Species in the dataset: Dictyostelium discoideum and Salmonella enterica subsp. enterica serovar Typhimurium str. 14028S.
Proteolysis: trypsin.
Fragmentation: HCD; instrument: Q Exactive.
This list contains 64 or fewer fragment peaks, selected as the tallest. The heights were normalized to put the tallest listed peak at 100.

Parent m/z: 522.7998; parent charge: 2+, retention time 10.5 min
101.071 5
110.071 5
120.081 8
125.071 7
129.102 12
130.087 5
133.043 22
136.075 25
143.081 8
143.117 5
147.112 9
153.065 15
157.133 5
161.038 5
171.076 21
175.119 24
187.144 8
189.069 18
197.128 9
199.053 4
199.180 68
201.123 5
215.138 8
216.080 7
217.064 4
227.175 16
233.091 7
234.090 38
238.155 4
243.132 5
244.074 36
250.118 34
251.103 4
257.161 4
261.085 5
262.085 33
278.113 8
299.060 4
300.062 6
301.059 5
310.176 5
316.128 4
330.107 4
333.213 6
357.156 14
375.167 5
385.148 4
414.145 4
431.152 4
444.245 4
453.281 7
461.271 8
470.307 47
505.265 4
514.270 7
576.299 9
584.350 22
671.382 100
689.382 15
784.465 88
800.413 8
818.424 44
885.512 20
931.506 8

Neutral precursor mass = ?
1043.585 Da, which is the difference m/z − 1.00728 multiplied by 2.

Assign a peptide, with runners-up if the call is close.
1. LIEIDQSVK (confidence 0.99)

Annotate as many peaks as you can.
a2 (199.180), y7 (818.424), b2 (227.175), y6 (689.382), y1-H2O (129.102), y5 (576.299), y1 (147.112), y4 (461.271), y7-H2O (800.413), y8 (931.506), y3 (333.213), y1-NH3 (130.087), imm Q (101.071), y4-NH3 (444.245)

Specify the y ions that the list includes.
y1, y3, y4, y5, y6, y7 and y8.

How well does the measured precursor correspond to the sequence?
The expected m/z is 522.8004, making the error -1.2 ppm.

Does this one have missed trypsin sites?
None were missed.